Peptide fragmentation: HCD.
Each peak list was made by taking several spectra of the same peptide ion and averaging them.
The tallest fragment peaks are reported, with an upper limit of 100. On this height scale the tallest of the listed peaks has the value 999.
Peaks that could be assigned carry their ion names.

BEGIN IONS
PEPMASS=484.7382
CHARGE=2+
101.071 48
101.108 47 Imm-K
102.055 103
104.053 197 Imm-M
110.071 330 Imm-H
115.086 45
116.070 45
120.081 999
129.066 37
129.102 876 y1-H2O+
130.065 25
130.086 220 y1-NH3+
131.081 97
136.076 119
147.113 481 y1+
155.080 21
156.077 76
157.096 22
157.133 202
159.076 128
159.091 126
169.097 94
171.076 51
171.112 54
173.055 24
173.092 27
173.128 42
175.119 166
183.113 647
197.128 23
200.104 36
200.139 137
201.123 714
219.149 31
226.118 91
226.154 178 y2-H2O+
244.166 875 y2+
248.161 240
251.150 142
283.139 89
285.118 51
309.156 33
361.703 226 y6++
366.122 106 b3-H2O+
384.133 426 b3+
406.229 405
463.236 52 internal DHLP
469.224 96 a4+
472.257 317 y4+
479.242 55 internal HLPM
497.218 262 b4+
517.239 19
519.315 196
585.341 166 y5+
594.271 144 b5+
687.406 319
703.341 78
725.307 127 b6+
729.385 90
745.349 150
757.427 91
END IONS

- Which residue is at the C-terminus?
  Lysine (K)

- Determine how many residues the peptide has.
  It has 8 residues.

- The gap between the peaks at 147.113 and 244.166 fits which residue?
  The spacing of 97.053 matches proline (P), whose residue mass is 97.053.

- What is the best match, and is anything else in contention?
  1. MDHLPMPK	very high, 99%